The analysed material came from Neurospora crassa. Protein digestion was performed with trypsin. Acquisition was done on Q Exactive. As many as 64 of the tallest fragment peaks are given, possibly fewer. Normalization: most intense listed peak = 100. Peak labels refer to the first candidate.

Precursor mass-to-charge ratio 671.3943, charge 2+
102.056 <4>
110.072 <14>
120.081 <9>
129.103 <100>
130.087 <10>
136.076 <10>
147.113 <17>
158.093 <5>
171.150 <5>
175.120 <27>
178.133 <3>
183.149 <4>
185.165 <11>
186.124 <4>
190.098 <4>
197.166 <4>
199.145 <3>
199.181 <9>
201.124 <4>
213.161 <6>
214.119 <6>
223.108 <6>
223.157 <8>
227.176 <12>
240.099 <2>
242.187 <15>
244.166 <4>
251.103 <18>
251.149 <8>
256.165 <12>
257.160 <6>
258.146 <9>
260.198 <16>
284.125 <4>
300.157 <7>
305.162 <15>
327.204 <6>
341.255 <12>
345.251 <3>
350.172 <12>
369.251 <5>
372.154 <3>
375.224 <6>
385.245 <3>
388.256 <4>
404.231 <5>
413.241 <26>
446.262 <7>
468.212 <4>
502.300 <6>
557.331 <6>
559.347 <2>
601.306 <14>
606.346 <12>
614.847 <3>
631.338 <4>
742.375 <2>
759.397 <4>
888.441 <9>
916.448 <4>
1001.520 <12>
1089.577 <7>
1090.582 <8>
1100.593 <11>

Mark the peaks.
102.056 is imm(E), 129.103 is y1-H2O, 130.087 is y1-NH3, 147.113 is y1, 242.187 is b2, 257.160 is y2-H2O, 258.146 is y2-NH3, 341.255 is b3, 372.154 is int QEN, 388.256 is y3, 502.300 is y4, 614.847 is y10^2, 631.338 is y5, 742.375 is y6-NH3, 759.397 is y6, 888.441 is y7, 1001.520 is y8, 1100.593 is y9

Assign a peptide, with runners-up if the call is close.
IKVLEQENLQK (confidence 99%)

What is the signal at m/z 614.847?
What appears at m/z 614.847 is y10^2, namely the last 10 residues (KVLEQENLQK), charge 2+.

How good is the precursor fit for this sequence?
The calculated m/z equals 671.3905; accordingly, the error equals +5.7 ppm.

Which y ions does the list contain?
y1, y3, y4, y5, y6, y7, y8, y9 and y10.

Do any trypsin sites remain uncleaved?
Uncut after K2; total 1.